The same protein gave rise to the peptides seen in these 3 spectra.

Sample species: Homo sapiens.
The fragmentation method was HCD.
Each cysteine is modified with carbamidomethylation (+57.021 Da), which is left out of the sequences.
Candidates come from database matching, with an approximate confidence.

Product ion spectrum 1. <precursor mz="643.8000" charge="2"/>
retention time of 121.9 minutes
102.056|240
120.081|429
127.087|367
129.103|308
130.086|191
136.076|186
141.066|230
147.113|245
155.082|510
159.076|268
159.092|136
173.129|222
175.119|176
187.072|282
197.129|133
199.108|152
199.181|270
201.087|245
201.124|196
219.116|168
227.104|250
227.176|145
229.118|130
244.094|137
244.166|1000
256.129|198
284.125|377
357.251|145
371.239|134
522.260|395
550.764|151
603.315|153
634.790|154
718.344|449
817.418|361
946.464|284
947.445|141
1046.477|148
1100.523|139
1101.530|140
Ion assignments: 147.113 [y1], 244.166 [y2], 357.251 [y3], 603.315 [y5], 718.344 [y6], 817.418 [y7], 946.464 [y8], 522.260 [y9++], 1100.523 [y10], 550.764 [y10++], 187.072 [b2], 244.094 [b3], 129.103 [y1-H2O], 130.086 [y1-NH3], 159.076 [a2], 634.790 [precursor-H2O++], 127.087 [internal-GP-CO], 155.082 [internal-GP], 199.108 [internal-PE-CO], 201.124 [internal-EV-CO], 227.104 [internal-PE], 229.118 [internal-EV], 284.125 [internal-EGP], 102.056 [E immonium], 1101.530 [y10 isotope]
Sequences that fit: {"GEGPEVDMN[Deamidated]LPK": "near certain"}

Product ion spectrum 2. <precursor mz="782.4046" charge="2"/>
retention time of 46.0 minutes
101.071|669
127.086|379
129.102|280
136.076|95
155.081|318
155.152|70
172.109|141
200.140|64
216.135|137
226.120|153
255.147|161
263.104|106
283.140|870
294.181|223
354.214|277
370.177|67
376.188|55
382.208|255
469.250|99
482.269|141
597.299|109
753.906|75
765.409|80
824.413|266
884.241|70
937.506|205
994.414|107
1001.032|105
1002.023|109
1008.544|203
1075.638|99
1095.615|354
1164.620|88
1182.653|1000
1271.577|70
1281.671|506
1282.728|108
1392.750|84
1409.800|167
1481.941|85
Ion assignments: 294.181 [y2], 482.269 [y4], 597.299 [y5], 824.413 [y7], 937.506 [y8], 469.250 [y8++], 1008.544 [y9], 1281.671 [y12], 753.906 [y14++], 155.081 [b2], 283.140 [b3], 382.208 [b4], 127.086 [a2], 255.147 [a3], 354.214 [a4], 216.135 [internal-SK], 226.120 [internal-PQ], 101.071 [Q immonium]
Sequences that fit: {"GPQVSSALNLDTSKF": "near certain"}

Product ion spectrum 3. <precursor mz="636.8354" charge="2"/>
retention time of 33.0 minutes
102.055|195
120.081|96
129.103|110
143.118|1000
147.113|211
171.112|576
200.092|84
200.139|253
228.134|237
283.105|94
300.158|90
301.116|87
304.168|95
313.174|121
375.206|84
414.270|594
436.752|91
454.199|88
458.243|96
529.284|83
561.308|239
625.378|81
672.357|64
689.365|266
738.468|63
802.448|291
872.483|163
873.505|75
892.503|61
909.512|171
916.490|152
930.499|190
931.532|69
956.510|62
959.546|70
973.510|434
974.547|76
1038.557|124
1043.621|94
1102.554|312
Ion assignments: 147.113 [y1], 414.270 [y4], 561.308 [y5], 689.365 [y6], 802.448 [y7], 916.490 [y8], 973.510 [y9], 1102.554 [y10], 171.112 [b2], 300.158 [b3], 129.103 [y1-H2O], 909.512 [y9-CH4SO], 1038.557 [y10-CH4SO], 143.118 [a2], 200.139 [internal-NL-CO], 228.134 [internal-NL], 283.105 [internal-EGN-H2O], 301.116 [internal-EGN], 102.055 [E immonium]
Sequences that fit: {"GLEGNLQM[Oxidation]PGIK": "near certain"}

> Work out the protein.
Neuroblast differentiation-associated protein AHNAK (AHNAK, Q09666).